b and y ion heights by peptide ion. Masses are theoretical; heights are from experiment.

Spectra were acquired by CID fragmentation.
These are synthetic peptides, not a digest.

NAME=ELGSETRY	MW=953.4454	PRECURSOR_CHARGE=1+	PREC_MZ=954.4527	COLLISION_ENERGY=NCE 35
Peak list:
825.410   1.00 y7+ / 773.379   0.56 b7+ / 439.230   0.54 y3+ / 712.326   0.09 y6+ / 338.182   0.02 y2+ / 387.187   0.02 b4+ / 516.230   0.02 b5+ / 568.273   0.02 y4+ / 655.305   0.02 y5+ / 300.155   0.01 b3+
//

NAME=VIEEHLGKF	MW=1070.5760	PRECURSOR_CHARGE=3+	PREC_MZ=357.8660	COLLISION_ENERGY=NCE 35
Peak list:
430.219   1.00 y7++ / 486.761   0.33 y8++ / 213.160   0.15 b2+ / 351.203   0.08 y3+ / 166.086   0.03 y1+ / 301.176   0.02 y5++ / 342.202   0.02 b3+ / 365.698   0.02 y6++ / 453.756   0.02 b8++ / 464.287   0.02 y4+ /
304.656   0.01 b5++
//

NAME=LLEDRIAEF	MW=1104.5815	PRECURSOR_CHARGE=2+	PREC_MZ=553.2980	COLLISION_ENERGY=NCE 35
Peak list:
471.245   1.00 b4+ / 811.467   0.91 b7+ / 940.510   0.71 b8+ / 879.421   0.62 y7+ / 496.756   0.42 y8++ / 479.250   0.29 y4+ / 166.086   0.20 y1+ / 740.430   0.18 b6+ / 227.175   0.16 b2+ / 295.129   0.13 y2+ /
750.378   0.13 y6+ / 406.237   0.09 b7++ / 627.346   0.08 b5+ / 440.214   0.07 y7++ / 356.218   0.06 b3+ / 366.166   0.05 y3+ / 635.351   0.05 y5+ / 992.505   0.04 y8+ / 314.177   0.01 b5++
//

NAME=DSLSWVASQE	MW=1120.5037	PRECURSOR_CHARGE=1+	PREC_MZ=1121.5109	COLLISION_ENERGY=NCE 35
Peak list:
974.458   1.00 b9+ / 759.367   0.53 b7+ / 688.330   0.51 b6+ / 846.399   0.38 b8+ / 533.257   0.15 y5+ / 719.336   0.15 y6+ / 806.368   0.12 y7+ / 589.262   0.06 b5+ / 1006.484   0.05 y9+ / 919.452   0.04 y8+ /
434.188   0.03 y4+ / 363.151   0.02 y3+
//

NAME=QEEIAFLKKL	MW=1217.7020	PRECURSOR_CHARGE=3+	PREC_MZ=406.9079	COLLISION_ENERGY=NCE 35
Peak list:
360.244   1.00 y6++ / 481.308   0.54 y8++ / 416.786   0.46 y7++ / 324.726   0.31 y5++ / 544.311   0.31 b9++ / 545.829   0.08 y9++
//

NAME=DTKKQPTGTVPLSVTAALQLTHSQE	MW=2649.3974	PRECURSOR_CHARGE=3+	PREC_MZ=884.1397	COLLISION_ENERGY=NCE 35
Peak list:
856.452   1.00 b8+ / 1076.105   0.80 b21++ / 797.925   0.68 y15++ / 848.467   0.65 b17++ / 1025.581   0.60 b20++ / 847.460   0.55 y16++ / 1252.179   0.55 b24++ / 812.949   0.50 b16++ / 1026.521   0.47 y9+ / 601.330   0.45 b5+ /
1056.568   0.45 b10+ / 1144.634   0.43 b22++ / 842.400   0.38 y7+ / 500.210   0.33 y4+ / 714.342   0.33 y6+ / 969.039   0.33 b19++ / 726.906   0.28 b14++ / 777.430   0.28 b15++ / 955.484   0.28 y8+ / 1097.559   0.28 y10+ /
905.009   0.25 b18++ / 1198.606   0.25 y11+ / 677.372   0.23 b13++ / 698.383   0.20 b6+ / 799.431   0.20 b7+ / 1089.574   0.20 y21++ / 749.399   0.18 y14++ / 1188.150   0.18 b23++ / 528.788   0.15 b10++ / 926.494   0.15 y18++ /
1153.621   0.15 b11+ / 428.730   0.12 b8++ / 957.500   0.12 b9+ / 1297.675   0.12 y12+ / 357.674   0.10 y6++ / 633.856   0.10 b12++ / 897.983   0.10 y17++ / 1266.705   0.10 b12+ / 1594.844   0.10 y15+ / 276.119   0.08 y2+ /
513.764   0.08 y9++ / 599.807   0.08 y11++ / 649.341   0.08 y12++ / 1268.193   0.08 y24++ / 1384.707   0.08 y13+ / 301.169   0.05 b5++ / 473.272   0.05 b4+ / 478.246   0.05 y8++ / 549.283   0.05 y10++ / 692.857   0.05 y13++ /
1217.669   0.05 y23++ / 345.177   0.03 b3+ / 363.151   0.03 y3+ / 1353.737   0.03 b13+ / 1452.806   0.03 b14+
//

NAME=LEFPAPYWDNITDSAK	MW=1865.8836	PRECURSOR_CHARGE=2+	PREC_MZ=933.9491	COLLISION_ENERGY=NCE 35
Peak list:
739.352   1.00 y13++ / 812.886   0.96 y14++ / 1309.606   0.41 y11+ / 655.345   0.21 b6+ / 1477.696   0.16 y13+ / 558.292   0.09 b5+ / 1049.490   0.07 y9+ / 748.384   0.04 y7+ / 818.408   0.04 b7+ / 863.411   0.04 y8+ /
1380.643   0.04 y12+ / 390.202   0.03 b3+ / 521.257   0.03 y5+ / 1004.488   0.03 b8+ / 690.825   0.02 y12++ / 1212.553   0.02 y10+ / 1346.642   0.02 b11+ / 305.182   0.01 y3+ / 487.255   0.01 b4+ / 877.407   0.01 y15++ /
1119.515   0.01 b9+ / 1562.716   0.01 b13+
//

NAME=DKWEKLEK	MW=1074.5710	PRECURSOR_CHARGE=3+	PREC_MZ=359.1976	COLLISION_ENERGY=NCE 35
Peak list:
416.732   1.00 y6++ / 389.239   0.44 y3+ / 480.779   0.44 y7++ / 465.240   0.24 b7++ / 147.113   0.22 y1+ / 430.208   0.18 b3+ / 195.123   0.16 y3++ / 259.171   0.16 y4++ / 559.251   0.13 b4+ / 244.129   0.11 b2+ /
276.155   0.09 y2+ / 400.719   0.09 b6++ / 517.334   0.09 y4+ / 646.377   0.07 y5+ / 687.346   0.07 b5+ / 215.608   0.04 b3++ / 280.129   0.04 b4++ / 323.692   0.04 y5++
//

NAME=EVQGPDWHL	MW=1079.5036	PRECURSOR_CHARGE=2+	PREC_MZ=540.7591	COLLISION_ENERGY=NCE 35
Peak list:
426.704   1.00 y7++ / 475.212   0.90 b8++ / 724.341   0.65 y6+ / 852.400   0.39 y7+ / 229.118   0.32 b2+ / 455.240   0.31 y3+ / 667.320   0.27 y5+ / 357.177   0.24 b3+ / 626.278   0.17 b6+ / 414.198   0.11 b4+ /
949.416   0.10 b8+ / 269.161   0.07 y2+ / 334.164   0.04 y5++ / 511.251   0.04 b5+ / 362.674   0.03 y6++ / 476.238   0.03 y8++ / 570.267   0.03 y4+ / 285.637   0.01 y4++ / 812.357   0.01 b7+
//

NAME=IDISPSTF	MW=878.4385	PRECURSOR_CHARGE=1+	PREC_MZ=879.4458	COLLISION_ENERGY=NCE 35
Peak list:
451.219   1.00 y4+ / 714.367   0.33 b7+ / 538.251   0.28 y5+ / 651.335   0.08 y6+ / 613.319   0.06 b6+ / 267.134   0.04 y2+ / 429.234   0.03 b4+ / 526.287   0.03 b5+ / 354.166   0.02 y3+ / 766.362   0.02 y7+
//

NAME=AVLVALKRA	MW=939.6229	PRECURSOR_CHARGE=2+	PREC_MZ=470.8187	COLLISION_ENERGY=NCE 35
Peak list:
385.766   1.00 y7++ / 558.372   0.71 y5+ / 657.441   0.40 y6+ / 284.197   0.36 b3+ / 487.335   0.27 y4+ / 435.300   0.25 y8++ / 770.525   0.25 y7+ / 329.224   0.24 y6++ / 695.481   0.21 b7+ / 246.156   0.17 y2+ /
374.251   0.17 y3+ / 426.295   0.15 b8++ / 171.113   0.14 b2+ / 383.265   0.14 b4+ / 454.302   0.14 b5+ / 567.386   0.10 b6+ / 279.690   0.07 y5++ / 348.244   0.02 b7++ / 244.171   0.01 y4++
//

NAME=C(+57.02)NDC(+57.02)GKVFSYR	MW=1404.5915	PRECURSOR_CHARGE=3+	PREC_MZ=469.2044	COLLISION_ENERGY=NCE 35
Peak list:
572.283   1.00 y4+ / 508.753   0.89 y8++ / 425.214   0.74 y3+ / 566.266   0.52 y9++ / 623.288   0.38 y10++ / 390.108   0.28 b3+ / 417.665   0.25 b7++ / 671.351   0.25 y5+ / 428.737   0.23 y7++ / 735.255   0.20 b6+ /
286.645   0.15 y4++ / 368.131   0.15 b6++ / 336.179   0.11 y5++ / 175.119   0.10 y1+ / 275.081   0.10 b2+ / 338.182   0.08 y2+ / 400.227   0.08 y6++ / 607.160   0.08 b5+ / 491.199   0.07 b8++ / 550.138   0.07 b4+ /
213.111   0.03 y3++ / 534.716   0.03 b9++ / 616.247   0.03 b10++ / 834.323   0.03 b7+ / 169.595   0.02 y2++ / 799.446   0.02 y6+
//